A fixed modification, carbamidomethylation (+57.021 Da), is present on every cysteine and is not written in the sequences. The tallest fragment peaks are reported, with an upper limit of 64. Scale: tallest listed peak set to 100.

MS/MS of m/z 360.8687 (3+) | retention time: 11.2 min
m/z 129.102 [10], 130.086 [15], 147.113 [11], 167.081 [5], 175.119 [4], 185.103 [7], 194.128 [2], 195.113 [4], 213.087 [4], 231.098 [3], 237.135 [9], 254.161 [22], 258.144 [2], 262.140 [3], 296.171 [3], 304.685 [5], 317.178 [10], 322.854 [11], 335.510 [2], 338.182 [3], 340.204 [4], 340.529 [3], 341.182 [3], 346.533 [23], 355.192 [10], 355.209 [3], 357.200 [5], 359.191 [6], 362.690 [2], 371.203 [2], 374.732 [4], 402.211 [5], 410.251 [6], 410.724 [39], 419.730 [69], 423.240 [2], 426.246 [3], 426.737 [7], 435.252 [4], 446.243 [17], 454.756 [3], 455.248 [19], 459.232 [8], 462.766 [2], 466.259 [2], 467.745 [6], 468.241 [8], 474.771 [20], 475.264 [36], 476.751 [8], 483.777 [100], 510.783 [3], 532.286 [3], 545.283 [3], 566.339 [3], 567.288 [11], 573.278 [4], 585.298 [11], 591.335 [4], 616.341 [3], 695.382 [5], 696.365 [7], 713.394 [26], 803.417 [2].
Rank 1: (carb)-APRPTRPDK
Confidence: 0.99
Chemical formula: C45H77N17O14
Precursor mass error: +0.6 ppm
Matched intensity: 52%
Backbone bonds with an ion: 7 of 8
Protein's organism: Homo sapiens
Fragment assignments: y(8)^2 = 483.777; y(8)-NH3^2 = 475.264; y(6) = 713.394; internal PR = 254.161; y(8)-H2O^2 = 474.771; y(1)-NH3 = 130.086; internal PTRPD = 567.288; y(8)^3 = 322.854; y(1) = 147.113; precursor-NH3^3 = 355.192; y(1)-H2O = 129.102; b(8)-NH3^2 = 459.232; y(6)-NH3 = 696.365; y(7)-NH3^2 = 426.737; y(3) = 359.191; b(8)^2 = 467.745; y(6)^2 = 357.200; y(6)-H2O = 695.382; y(7)^2 = 435.252; internal PD = 213.087; y(2) = 262.140; y(3)-H2O = 341.182; y(7)-H2O^2 = 426.246; internal RPT = 355.209; y(5) = 616.341

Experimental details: Species sampled: Homo sapiens. Conditions of this sample: clinical group: histologically normal; time: adult; material: CD4+ T cells; extract: basic reversed-phase peptide fractionation; method: basic reversed-phase fractionation, LTQ Orbitrap Elite; fraction: 05. The peptides come from proteins digested with trypsin. Fragmentation was done with HCD.